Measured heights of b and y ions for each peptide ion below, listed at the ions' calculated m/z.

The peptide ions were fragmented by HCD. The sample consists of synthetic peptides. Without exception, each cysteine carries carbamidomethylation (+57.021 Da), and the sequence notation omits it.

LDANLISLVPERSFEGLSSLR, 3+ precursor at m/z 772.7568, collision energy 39
#1 175.1190 Th / 0.43 y1
#2 229.1183 Th / 0.54 b2
#3 288.2030 Th / 0.04 y2
#4 300.1554 Th / 0.14 b3
#5 375.2350 Th / 0.04 y3
#6 414.1983 Th / 0.32 b4
#7 462.2671 Th / 0.05 y4
#8 527.2824 Th / 0.12 b5
#9 575.3511 Th / 0.02 y5
#10 576.3120 Th / 0.18 y10++
#11 632.3726 Th / 0.31 y6
#12 689.3597 Th / 0.51 y12++
#13 738.8939 Th / 0.22 y13++
#14 761.4152 Th / 0.07 y7
#15 795.4359 Th / 0.19 y14++
#16 838.9520 Th / 1.00 y15++
#17 895.4940 Th / 0.75 y16++
#18 908.4836 Th / 0.07 y8
#19 952.0360 Th / 0.16 y17++
#20 995.5156 Th / 0.18 y9
#21 1009.0575 Th / 0.10 y18++
#22 1015.0337 Th / 0.02 b19++
#23 1044.5760 Th / 0.10 y19++
#24 1102.0895 Th / 0.07 y20++
#25 1377.7122 Th / 0.03 y12
#26 1476.7805 Th / 0.01 y13

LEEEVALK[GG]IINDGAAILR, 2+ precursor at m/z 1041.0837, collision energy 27
#1 175.1190 Th / 0.09 y1
#2 243.1339 Th / 0.07 b2
#3 288.2030 Th / 0.18 y2
#4 372.1765 Th / 0.08 b3
#5 401.2871 Th / 0.08 y3
#6 472.3242 Th / 0.11 y4
#7 501.2191 Th / 0.25 b4
#8 600.2875 Th / 0.17 b5
#9 600.3828 Th / 0.33 y6
#10 649.3830 Th / 0.04 y11++
#11 671.3246 Th / 0.36 b6
#12 705.9250 Th / 0.10 y12++
#13 715.4097 Th / 0.21 y7
#14 741.4435 Th / 0.16 y13++
#15 784.4087 Th / 0.32 b7
#16 790.9778 Th / 0.19 y14++
#17 829.4526 Th / 0.60 y8
#18 855.4991 Th / 0.07 y15++
#19 897.4858 Th / 0.04 b16++
#20 920.0204 Th / 0.22 y16++
#21 942.5367 Th / 0.78 y9
#22 984.5416 Th / 0.05 y17++
#23 1026.5466 Th / 0.40 b8
#24 1055.6207 Th / 1.00 y10
#25 1139.6306 Th / 0.26 b9
#26 1252.7147 Th / 0.22 b10
#27 1297.7587 Th / 0.85 y11
#28 1366.7577 Th / 0.06 b11
#29 1410.8428 Th / 0.62 y12
#30 1481.8799 Th / 0.79 y13
#31 1580.9482 Th / 0.08 y14
#32 1609.8431 Th / 0.04 b14
#33 1793.9644 Th / 0.06 b16

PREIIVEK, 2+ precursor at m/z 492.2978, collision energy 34
#1 147.1128 Th / 0.78 y1
#2 248.6475 Th / 0.03 b4++
#3 254.1611 Th / 0.08 b2
#4 276.1554 Th / 0.26 y2
#5 305.1896 Th / 0.06 b5++
#6 375.2238 Th / 0.11 y3
#7 383.2037 Th / 0.08 b3
#8 488.3079 Th / 0.03 y4
#9 496.2878 Th / 0.42 b4
#10 609.3719 Th / 1.00 b5
#11 708.4403 Th / 0.77 b6
#12 730.4345 Th / 0.03 y6
#13 837.4828 Th / 0.64 b7

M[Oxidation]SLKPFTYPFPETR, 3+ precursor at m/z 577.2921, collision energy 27
#1 175.1190 Th / 0.01 y1
#2 235.0747 Th / 0.05 b2
#3 251.6346 Th / 0.09 y4++
#4 276.1666 Th / 0.11 y2
#5 325.1689 Th / 0.02 y5++
#6 348.1588 Th / 0.05 b3
#7 373.6952 Th / 0.42 y6++
#8 405.2092 Th / 0.02 y3
#9 411.2149 Th / 0.05 b7++
#10 455.2269 Th / 0.08 y7++
#11 476.2537 Th / 0.02 b4
#12 492.7466 Th / 0.05 b8++
#13 502.2620 Th / 0.82 y4
#14 541.2729 Th / 0.04 b9++
#15 649.3304 Th / 0.18 y5
#16 691.8588 Th / 0.02 y11++
#17 720.3749 Th / 0.04 b6
#18 746.3832 Th / 1.00 y6
#19 748.4008 Th / 0.01 y12++
#20 821.4226 Th / 0.27 b7
#21 909.4465 Th / 0.05 y7
#22 984.4859 Th / 0.25 b8
#23 1254.6154 Th / 0.01 y10

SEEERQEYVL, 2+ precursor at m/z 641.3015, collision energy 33
#1 132.1019 Th / 0.12 y1
#2 217.0819 Th / 0.16 b2
#3 231.1703 Th / 0.14 y2
#4 346.1245 Th / 0.02 b3
#5 380.1670 Th / 0.03 b6++
#6 444.6883 Th / 0.10 b7++
#7 526.2200 Th / 0.03 b8++
#8 631.2682 Th / 0.07 b5
#9 759.3268 Th / 0.09 b6
#10 888.3694 Th / 1.00 b7
#11 936.4785 Th / 0.04 y7
#12 1051.4327 Th / 0.84 b8
#13 1065.5211 Th / 0.11 y8
#14 1150.5011 Th / 0.15 b9

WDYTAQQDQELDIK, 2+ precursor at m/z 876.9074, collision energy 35
#1 147.1128 Th / 0.45 y1
#2 260.1969 Th / 0.67 y2
#3 302.1135 Th / 1.00 b2
#4 375.2238 Th / 0.33 y3
#5 465.1768 Th / 0.16 b3
#6 488.3079 Th / 0.25 y4
#7 566.2245 Th / 0.12 b4
#8 617.3505 Th / 0.19 y5
#9 637.2617 Th / 0.06 b5
#10 745.4091 Th / 0.24 y6
#11 860.4360 Th / 0.29 y7
#12 988.4946 Th / 0.28 y8
#13 1116.5531 Th / 0.11 y9
#14 1187.5902 Th / 0.28 y10
#15 1288.6379 Th / 0.16 y11
#16 1566.7281 Th / 0.04 y13

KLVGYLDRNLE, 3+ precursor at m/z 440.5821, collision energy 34
#1 148.0604 Th / 1.00 y1
#2 242.1863 Th / 0.12 b2
#3 261.1445 Th / 0.08 y2
#4 341.2547 Th / 0.11 b3
#5 398.2762 Th / 0.31 b4
#6 473.2794 Th / 0.08 b8++
#7 490.2458 Th / 0.03 y8++
#8 530.3009 Th / 0.35 b9++
#9 531.2885 Th / 0.24 y4
#10 561.3395 Th / 0.53 b5
#11 586.8430 Th / 0.03 b10++
#12 646.3155 Th / 0.71 y5
#13 759.3995 Th / 0.15 y6
#14 1059.5946 Th / 0.02 b9

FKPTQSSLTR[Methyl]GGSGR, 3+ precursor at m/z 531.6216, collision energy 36
#1 175.1190 Th / 0.02 y1
#2 276.1707 Th / 0.04 b2
#3 433.2154 Th / 0.02 y5
#4 452.7516 Th / 0.01 y9++
#5 496.2676 Th / 0.06 y10++
#6 560.2969 Th / 0.10 y11++
#7 610.8207 Th / 0.16 y12++
#8 637.8462 Th / 0.02 b12++
#9 659.3471 Th / 1.00 y13++